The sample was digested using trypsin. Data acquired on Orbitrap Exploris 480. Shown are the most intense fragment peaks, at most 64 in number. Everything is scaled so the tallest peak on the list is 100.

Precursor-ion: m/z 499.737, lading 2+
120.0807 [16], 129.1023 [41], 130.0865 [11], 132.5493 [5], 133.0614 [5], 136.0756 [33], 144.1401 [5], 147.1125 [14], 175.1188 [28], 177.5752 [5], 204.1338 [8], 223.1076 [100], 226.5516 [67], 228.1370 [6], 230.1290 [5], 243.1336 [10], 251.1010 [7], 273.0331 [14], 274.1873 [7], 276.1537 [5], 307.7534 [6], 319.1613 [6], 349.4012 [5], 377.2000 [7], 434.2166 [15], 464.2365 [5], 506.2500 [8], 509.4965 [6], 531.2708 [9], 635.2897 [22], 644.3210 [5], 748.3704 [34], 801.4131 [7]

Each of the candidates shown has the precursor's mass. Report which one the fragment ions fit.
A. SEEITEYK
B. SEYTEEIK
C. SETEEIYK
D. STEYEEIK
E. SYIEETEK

(E)
Ion types: b and y; matched: 1 for A, 1 for B, 1 for C, 1 for D and 7 for E.

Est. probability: 99%
Peaks accounted for: 223.11: a2, 129.10: y1-H2O, 748.37: y6, 136.08: imm. Y, 635.29: y5, 147.11: y1, 130.09: y1-NH3, 243.13: IE internal, 506.25: y4, 377.20: y3, 251.10: b2, 276.15: y2